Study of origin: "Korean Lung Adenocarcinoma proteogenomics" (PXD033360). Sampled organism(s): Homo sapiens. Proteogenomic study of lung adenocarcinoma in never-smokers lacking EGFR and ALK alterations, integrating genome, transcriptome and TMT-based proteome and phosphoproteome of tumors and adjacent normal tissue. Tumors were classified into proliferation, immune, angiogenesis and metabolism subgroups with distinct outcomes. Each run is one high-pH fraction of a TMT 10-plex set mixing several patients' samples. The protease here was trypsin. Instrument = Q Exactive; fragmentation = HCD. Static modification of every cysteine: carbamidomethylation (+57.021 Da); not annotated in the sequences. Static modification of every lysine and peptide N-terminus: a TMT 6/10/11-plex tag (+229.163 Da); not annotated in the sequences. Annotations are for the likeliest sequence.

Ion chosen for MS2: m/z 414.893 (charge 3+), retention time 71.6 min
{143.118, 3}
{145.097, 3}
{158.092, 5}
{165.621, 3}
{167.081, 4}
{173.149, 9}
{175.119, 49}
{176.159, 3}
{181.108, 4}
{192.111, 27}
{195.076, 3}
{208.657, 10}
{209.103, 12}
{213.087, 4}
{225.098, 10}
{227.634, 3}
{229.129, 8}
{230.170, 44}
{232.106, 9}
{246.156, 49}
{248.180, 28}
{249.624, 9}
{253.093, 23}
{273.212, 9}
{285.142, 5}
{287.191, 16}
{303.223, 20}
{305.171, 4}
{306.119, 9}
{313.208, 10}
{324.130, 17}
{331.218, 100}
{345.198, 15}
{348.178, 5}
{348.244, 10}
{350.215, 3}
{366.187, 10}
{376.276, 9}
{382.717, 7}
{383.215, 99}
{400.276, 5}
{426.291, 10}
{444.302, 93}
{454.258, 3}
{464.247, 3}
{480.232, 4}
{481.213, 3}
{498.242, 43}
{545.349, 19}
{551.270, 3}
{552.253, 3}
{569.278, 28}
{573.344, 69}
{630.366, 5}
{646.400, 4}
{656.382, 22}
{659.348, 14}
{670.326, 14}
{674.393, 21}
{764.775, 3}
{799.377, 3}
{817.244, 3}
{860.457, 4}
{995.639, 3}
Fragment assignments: 175.119 y1 +R; 246.156 y2 +A; 383.215 y3 +H; 192.111 y3^2+; 498.242 y4 +D; 249.624 y4^2+; 569.278 y5 +A; 285.142 y5^2+; 670.326 y6 +T; 331.218 b1 +T; 444.302 b2 +I; 573.344 b3 +E; 674.393 b4 +T; 860.457 b6 +AD; 158.092 y1-NH3; 229.129 y2-NH3; 366.187 y3-NH3; 480.232 y4-H2O; 481.213 y4-NH3; 551.270 y5-H2O; 552.253 y5-NH3; 426.291 b2-H2O; 656.382 b4-H2O; 303.223 a1; 545.349 a3; 646.400 a4; 181.108 int. HA-CO; 209.103 int. HA; 225.098 int. DH-CO; 253.093 int. DH; 324.130 int. ADH; 230.170 intact tag
Rank 1: TIETADHAR (confidence 0.99)
Modified residues: only the fixed ones; Calculated monoisotopic mass: 1241.6567 Da; Bonds covered: 8 of 8; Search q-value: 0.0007; From protein: Major vault protein (MVP, Q14764); Residues: 528-536; Precursor neutral mass: 1241.657 Da; Order not shown by the fragments: none